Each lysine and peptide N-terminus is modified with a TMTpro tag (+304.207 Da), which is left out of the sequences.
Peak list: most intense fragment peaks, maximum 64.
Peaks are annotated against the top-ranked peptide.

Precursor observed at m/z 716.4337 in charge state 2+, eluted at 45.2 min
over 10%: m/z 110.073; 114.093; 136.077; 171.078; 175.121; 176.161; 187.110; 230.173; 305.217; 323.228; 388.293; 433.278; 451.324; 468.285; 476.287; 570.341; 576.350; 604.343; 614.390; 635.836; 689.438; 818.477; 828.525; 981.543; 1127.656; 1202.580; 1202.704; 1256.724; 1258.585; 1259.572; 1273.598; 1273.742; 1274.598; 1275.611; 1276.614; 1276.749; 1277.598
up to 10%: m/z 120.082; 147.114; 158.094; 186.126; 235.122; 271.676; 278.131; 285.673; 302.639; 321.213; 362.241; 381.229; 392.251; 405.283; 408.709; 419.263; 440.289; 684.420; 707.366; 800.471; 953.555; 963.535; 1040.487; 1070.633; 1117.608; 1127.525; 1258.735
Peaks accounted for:
451.324,y1 +K
614.390,y2 +Y
828.525,y4 +IT
1070.633,y7 +GGQ
362.241,b1 +G
419.263,b2 +G
476.287,b3 +G
604.343,b4 +Q
818.477,b6 +IT
981.543,b7 +Y
800.471,b6-H2O
963.535,b7-H2O
576.350,a4
953.555,a7
136.077,imm. Y
305.217,tag ion
Putative IDs:
1. GGGQITYK (confidence 98%)
Mods: only the fixed ones | Elemental formula: C52[13C]14H108N12[15N]4O18 | Monoisotopic mass: 1430.8379 Da | Mass error: +10.5 ppm | Protein: Neurexin-1 (Nrxn1, Q9CS84) | Position in protein: 1138-1145 | Species: Mus musculus | Measured neutral mass: 1430.853 Da | Order not shown by the fragments: I5-T6

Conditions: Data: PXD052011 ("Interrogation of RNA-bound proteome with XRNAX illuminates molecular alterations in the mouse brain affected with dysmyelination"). This one is from Mus musculus. Recorded for this sample: material: whole brain. The protease here was trypsin. Fragment spectra were generated by HCD and measured on Q Exactive HF-X.